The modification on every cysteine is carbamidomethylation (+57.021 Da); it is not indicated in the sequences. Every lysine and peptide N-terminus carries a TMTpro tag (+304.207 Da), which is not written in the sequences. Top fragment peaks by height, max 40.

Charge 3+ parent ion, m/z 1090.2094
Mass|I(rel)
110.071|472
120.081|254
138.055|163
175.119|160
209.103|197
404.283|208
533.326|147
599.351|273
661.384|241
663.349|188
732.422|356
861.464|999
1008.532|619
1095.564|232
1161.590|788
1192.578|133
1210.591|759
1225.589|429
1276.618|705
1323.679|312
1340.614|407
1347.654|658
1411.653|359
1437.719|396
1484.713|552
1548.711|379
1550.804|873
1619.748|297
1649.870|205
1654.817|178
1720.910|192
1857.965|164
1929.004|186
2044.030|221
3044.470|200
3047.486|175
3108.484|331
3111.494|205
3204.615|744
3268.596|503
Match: VEQAEFSDLNLVAHAN[Deamidated]GGFSVDM[Oxidation]EVLR, probability 99%
Monoisotopic mass: 3267.6042 Da
Error: +0.6 ppm
Matched intensity: 88%
Bond coverage: 18 of 26
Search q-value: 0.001
Protein's organism: Rattus norvegicus
Stretches of unproven order: G17-D22, M23-L26
Peak labels: 861.464 b5, 1550.804 b11, 1161.590 y11-CH4SO, 1210.591 b8, 1276.618 y12-CH4SO, 1347.654 y13-CH4SO, 1008.532 b6, 1484.713 y14-CH4SO, 3268.596 p, 110.071 immonium H, 1225.589 y11, 1340.614 y12, 1437.719 b10, 1548.711 y14, 1411.653 y13, 732.422 b4, 1323.679 b9, 1619.748 y15, 599.351 y5-CH4SO, 120.081 immonium F, 661.384 b3, 1095.564 b7, 2044.030 b16, 404.283 b1, 1649.870 b12, 209.103 internal AH, 1720.910 b13, 663.349 y5, 1929.004 b15, 1654.817 y16-CH4SO, 1857.965 b14, 175.119 y1, 533.326 b2, 1192.578 b8-H2O

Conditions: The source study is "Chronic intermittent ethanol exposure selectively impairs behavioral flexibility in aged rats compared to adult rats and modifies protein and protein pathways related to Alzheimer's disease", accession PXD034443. This one is from Rattus norvegicus. Recorded for this sample: material: hippocampus; time: aged (70 weeks old at start); tmt mix: ethanol gavage and water gavage rats; fraction: 15. Digestion: trypsin. Instrument: Q Exactive HF.